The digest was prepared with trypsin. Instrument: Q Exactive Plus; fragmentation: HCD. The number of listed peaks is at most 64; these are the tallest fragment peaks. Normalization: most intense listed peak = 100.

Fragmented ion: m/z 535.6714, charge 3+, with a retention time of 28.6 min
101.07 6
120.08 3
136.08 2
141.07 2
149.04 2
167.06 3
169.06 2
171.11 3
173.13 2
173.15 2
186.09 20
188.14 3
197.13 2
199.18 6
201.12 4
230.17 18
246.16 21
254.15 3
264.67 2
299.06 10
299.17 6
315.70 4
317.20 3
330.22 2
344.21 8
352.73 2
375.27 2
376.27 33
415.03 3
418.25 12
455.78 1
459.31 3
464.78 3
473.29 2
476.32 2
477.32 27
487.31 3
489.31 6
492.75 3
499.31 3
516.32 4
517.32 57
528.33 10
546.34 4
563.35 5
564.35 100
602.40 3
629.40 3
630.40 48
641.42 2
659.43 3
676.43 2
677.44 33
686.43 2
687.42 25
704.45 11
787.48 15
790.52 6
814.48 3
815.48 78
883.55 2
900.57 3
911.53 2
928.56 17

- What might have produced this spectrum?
  1. [+229.1629]-STVIGQLISTK[+229.1629] (0.99)

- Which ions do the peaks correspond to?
  101.07 = Q immonium, 171.11 = internal-IG, 173.13 = internal-TV-CO, 186.09 = internal-GQ, 201.12 = internal-TV, 230.17 = whole tag, 299.17 = internal-IGQ, 317.20 = b1, 330.22 = y4-H2O²⁺, 376.27 = y1, 418.25 = b2, 459.31 = y2-H2O, 477.32 = y2, 499.31 = b3-H2O, 517.32 = b3, 546.34 = y3-H2O, 564.35 = y3, 602.40 = a4, 630.40 = b4, 659.43 = y4-H2O, 677.44 = y4, 687.42 = b5, 787.48 = a6, 790.52 = y5, 815.48 = b6, 900.57 = y6-H2O, 911.53 = b7-NH3, 928.56 = b7